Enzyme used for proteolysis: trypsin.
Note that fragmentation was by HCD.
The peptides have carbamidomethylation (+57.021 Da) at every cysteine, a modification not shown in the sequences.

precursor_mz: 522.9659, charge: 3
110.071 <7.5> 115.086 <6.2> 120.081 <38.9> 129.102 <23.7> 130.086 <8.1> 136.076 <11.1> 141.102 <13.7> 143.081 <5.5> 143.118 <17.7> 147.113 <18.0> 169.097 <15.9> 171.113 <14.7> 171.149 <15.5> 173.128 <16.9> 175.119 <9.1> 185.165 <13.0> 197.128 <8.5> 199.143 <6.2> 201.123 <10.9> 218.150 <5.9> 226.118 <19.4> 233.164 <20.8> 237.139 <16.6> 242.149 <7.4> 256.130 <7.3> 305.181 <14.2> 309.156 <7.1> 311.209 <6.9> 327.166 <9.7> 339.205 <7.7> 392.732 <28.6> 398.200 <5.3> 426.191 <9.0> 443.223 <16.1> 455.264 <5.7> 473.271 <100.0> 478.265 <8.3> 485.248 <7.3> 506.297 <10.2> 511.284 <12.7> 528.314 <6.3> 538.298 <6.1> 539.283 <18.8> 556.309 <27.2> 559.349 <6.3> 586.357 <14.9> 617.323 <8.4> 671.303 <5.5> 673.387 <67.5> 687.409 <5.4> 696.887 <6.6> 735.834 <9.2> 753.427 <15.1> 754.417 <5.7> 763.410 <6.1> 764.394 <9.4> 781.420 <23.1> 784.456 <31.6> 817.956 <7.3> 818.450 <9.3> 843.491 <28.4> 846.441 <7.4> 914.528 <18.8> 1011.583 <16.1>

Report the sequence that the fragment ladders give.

The precursor at m/z 522.9659 with charge 3+ has a neutral mass of 1565.876 Da.

y ladder as read from the C-terminus, with water plus a proton (19.018) as the base:
y1 147.113: +128.095 = K
y2 218.150: +71.037 = A
y3 305.181: +87.031 = S
y5 473.271: +168.090 = a gap, perhaps A + P
y6 586.357: +113.086 = L/I
y7 673.387: +87.030 = S
y9 843.491: +170.104 = a gap, perhaps A + V, or G + L/I
y10 914.528: +71.037 = A
y11 1011.583: +97.055 = P
From the final y ion to the whole peptide (MH+): 555.30 = residues left unassigned

b ladder, starting at 1.007 for a proton, read from the N-terminus:
b2 171.113: +170.106 = a gap, perhaps A + V, or G + L/I
b3 242.149: +71.036 = A
b5 443.223: +201.074 = a gap, perhaps N + S
b6 556.309: +113.086 = L/I
b 781.420: +225.111 = a gap, perhaps P + Q

Between the cleavages of b 781.420 and y 843.491, by the precursor mass: 57.02 = G
Between the cleavages of b 781.420 and y 673.387, by the precursor mass: 113.08 = L/I

Putting the steps together: [170.106 Da]A[201.074 Da]LPAGLSL[168.090 Da]SAK. This is not a full sequence. L = Leu or Ile.

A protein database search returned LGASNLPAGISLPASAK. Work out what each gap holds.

170.106: LG, 170.106 by calculation
201.074: SN, 201.075 by calculation
168.090: PA, 168.090 by calculation
Peptide mass: 1565.878 Da (calculated).

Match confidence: high
Matched peaks: 129.102 -> y1-18, 130.086 -> y1-17, 141.102 -> internal PA-28, 143.118 -> a2, 147.113 -> y1, 169.097 -> internal PA, 171.113 -> b2, 201.123 -> y2-17, 218.150 -> y2, 226.118 -> internal PAG, 237.139 -> y5^2, 242.149 -> b3, 256.130 -> internal PAS, 305.181 -> y3, 327.166 -> internal PASA, 339.205 -> internal LPAG, 443.223 -> b5, 455.264 -> y5-18, 473.271 -> y5, 506.297 -> y11^2, 528.314 -> a6, 538.298 -> b6-18, 539.283 -> b6-17, 556.309 -> b6, 586.357 -> y6, 673.387 -> y7, 753.427 -> a9, 763.410 -> b9-18, 764.394 -> b9-17, 781.420 -> b9, 843.491 -> y9, 914.528 -> y10, 1011.583 -> y11